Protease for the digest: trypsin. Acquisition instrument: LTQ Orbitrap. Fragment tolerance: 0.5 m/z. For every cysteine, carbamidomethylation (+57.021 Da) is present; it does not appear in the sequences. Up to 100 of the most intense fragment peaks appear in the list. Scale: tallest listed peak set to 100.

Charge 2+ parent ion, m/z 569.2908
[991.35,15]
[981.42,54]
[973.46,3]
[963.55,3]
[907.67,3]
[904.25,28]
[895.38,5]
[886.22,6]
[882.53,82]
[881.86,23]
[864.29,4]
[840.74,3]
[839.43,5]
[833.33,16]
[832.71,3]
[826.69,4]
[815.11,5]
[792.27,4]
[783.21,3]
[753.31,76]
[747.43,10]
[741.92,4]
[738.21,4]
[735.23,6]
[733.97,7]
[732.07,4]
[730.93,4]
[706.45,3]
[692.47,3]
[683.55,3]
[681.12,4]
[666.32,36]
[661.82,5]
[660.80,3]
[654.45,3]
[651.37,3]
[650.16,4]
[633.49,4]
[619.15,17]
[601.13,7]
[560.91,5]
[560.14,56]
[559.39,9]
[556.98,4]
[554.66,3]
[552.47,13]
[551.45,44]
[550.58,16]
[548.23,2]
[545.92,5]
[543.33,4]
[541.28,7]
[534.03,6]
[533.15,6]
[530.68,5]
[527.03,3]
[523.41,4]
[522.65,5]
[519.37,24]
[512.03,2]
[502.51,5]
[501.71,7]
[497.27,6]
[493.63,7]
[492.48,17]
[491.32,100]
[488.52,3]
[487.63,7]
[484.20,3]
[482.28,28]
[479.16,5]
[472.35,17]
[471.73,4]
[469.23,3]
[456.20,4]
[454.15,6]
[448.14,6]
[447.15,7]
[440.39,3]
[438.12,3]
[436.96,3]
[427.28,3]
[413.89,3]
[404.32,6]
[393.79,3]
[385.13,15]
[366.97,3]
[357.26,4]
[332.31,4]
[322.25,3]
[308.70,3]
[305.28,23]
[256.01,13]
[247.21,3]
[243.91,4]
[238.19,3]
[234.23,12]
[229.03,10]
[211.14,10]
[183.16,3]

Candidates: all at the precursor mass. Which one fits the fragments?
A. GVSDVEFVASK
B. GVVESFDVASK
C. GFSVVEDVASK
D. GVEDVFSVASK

GVVESFDVASK, labeled B.

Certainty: 0.99
Fragment ions:
- 234.23: y2
- 305.28: y3
- 404.32: y4
- 519.37: y5
- 666.32: y6
- 753.31: y7
- 882.53: y8
- 981.42: y9
- 491.32: y9^2+
- 256.01: b3
- 385.13: b4
- 472.35: b5
- 619.15: b6
- 833.33: b8
- 904.25: b9
- 991.35: b10
- 482.28: y9-H2O^2+
- 238.19: b3-H2O
- 454.15: b5-H2O
- 973.46: b10-H2O
- 560.14: prec-H2O^2+